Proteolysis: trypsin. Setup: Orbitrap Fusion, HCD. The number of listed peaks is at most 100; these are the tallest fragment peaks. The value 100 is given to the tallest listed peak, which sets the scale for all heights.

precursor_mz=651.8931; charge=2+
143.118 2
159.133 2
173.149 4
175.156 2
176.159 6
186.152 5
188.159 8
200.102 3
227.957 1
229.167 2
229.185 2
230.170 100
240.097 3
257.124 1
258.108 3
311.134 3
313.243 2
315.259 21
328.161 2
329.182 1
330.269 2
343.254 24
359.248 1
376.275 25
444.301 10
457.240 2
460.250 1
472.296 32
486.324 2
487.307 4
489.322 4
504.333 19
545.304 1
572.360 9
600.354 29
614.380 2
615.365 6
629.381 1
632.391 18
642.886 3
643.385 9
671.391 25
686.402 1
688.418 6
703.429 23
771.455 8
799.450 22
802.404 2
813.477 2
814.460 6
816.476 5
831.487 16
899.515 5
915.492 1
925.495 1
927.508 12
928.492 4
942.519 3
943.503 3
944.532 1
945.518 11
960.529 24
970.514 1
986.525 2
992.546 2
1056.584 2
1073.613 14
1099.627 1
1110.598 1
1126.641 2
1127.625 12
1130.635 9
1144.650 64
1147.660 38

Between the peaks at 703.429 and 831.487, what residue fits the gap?
Here the gap is 128.058, a match for glutamine (Q) with its residue mass of 128.059.

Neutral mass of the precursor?
Neutral mass: 1301.772 Da; formula: (m/z − 1.00728) × 2.

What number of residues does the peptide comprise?
7 amino acid residues.

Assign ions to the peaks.
376.275: y1 +K(+229.16), 504.333: y2 +Q, 632.391: y3 +Q, 703.429: y4 +A, 831.487: y5 +Q, 960.529: y6 +E, 343.254: b1 +(+229.16)-L, 472.296: b2 +E, 600.354: b3 +Q, 671.391: b4 +A, 799.450: b5 +Q, 927.508: b6 +Q, 359.248: y1-NH3, 486.324: y2-H2O, 487.307: y2-NH3, 614.380: y3-H2O, 615.365: y3-NH3, 686.402: y4-NH3, 814.460: y5-NH3, 942.519: y6-H2O, 943.503: y6-NH3, 315.259: a1, 444.301: a2, 572.360: a3, 771.455: a5, 899.515: a6, 642.886: precursor-H2O++, 643.385: precursor-NH3++, 200.102: internal QA, 240.097: internal EQ-H2O, 257.124: internal QQ, 258.108: internal EQ, 328.161: internal QAQ, 230.170: whole tag

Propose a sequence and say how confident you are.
{"(+229.16)-LEQAQQK(+229.16)": "almost certain"}

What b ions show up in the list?
b1, b2, b3, b4, b5 and b6.

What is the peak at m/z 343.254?
The m/z 343.254 peak is b1, meaning the first residue (L), charge 1+.

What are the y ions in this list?
y1, y2, y3, y4, y5 and y6.

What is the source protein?
Restin homolog (CLIP-190, Q9VJE5), residues 1422 to 1428.